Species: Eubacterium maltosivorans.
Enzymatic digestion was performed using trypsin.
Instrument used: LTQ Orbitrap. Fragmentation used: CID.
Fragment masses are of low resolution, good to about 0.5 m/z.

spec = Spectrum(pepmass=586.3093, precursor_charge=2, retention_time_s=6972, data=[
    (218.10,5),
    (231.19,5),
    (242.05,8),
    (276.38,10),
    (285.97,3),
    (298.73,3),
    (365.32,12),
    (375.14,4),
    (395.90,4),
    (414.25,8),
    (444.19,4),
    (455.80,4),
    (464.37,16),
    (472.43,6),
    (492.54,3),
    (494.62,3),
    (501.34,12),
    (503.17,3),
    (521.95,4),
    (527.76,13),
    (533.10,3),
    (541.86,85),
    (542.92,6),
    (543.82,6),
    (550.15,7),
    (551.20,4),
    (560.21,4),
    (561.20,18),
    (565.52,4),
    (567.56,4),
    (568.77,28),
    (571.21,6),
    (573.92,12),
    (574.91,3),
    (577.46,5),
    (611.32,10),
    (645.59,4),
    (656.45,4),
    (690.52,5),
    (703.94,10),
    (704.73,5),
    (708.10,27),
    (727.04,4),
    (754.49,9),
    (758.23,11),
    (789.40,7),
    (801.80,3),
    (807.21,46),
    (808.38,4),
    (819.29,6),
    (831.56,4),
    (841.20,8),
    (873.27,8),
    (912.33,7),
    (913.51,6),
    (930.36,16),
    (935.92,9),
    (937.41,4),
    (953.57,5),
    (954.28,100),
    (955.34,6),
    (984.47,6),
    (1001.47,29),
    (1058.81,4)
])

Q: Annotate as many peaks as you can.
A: y2 218.10, y3 365.32, y4 464.37, y5 611.32, y6 758.23, y7 873.27, y8 930.36, y9 1001.47, y9²⁺ 501.34, b3 242.05, b5 414.25, b6 561.20, b7 708.10, b8 807.21, b9 954.28, b10²⁺ 541.86, y8-H2O 912.33, y9-NH3 984.47, b8-H2O 789.40, b8 13C 808.38, b9 13C 955.34

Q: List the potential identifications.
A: GIAGDFFVFKA (99%)

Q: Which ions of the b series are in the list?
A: b3, b5, b6, b7, b8, b9 and b10.